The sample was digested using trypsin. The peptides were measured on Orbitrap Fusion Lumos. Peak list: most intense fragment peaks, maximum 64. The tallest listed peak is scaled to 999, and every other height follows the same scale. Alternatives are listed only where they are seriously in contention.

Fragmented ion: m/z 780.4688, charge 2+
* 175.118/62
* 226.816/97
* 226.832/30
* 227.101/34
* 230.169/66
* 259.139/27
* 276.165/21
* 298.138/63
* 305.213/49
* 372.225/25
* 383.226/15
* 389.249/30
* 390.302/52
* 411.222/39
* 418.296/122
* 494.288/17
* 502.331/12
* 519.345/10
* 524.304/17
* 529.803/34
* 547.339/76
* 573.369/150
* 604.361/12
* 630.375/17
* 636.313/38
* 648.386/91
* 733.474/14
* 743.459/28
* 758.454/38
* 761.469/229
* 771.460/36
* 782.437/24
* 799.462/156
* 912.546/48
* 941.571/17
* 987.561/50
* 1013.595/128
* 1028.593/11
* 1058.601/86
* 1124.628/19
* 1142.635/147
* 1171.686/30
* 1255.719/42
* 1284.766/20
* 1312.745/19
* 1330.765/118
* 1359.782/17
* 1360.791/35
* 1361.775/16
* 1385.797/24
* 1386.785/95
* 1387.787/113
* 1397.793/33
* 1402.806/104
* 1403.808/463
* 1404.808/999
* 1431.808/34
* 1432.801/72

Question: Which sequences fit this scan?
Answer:
- [TMTpro]-LETLPEAILTR [99%]

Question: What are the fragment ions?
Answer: y1 (175.118); y2-NH3 (259.139); y2 (276.165); internal-PEA (298.138); intact tag (305.213); y3-NH3 (372.225); y3 (389.249); a1 (390.302); internal-LPEA (411.222); b1 (418.296); y4 (502.331); a2 (519.345); internal-PEAIL (524.304); b2 (547.339); y5 (573.369); b3-H2O (630.375); b3 (648.386); a4 (733.474); b4-H2O (743.459); b4 (761.469); precursor-H2O++ (771.460); y7-NH3 (782.437); y7 (799.462); y8 (912.546); b6 (987.561); y9 (1013.595); b7 (1058.601); y10-H2O (1124.628); y10 (1142.635); b8 (1171.686); b9 (1284.766)

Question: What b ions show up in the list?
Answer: b1, b2, b3, b4, b6, b7, b8 and b9.

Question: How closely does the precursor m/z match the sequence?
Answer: The deviation from the calculated m/z of 780.4700 is -1.6 ppm.

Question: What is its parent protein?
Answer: DUF4142 domain-containing protein (Bd0172, Q6MRB8), residues 165 to 175.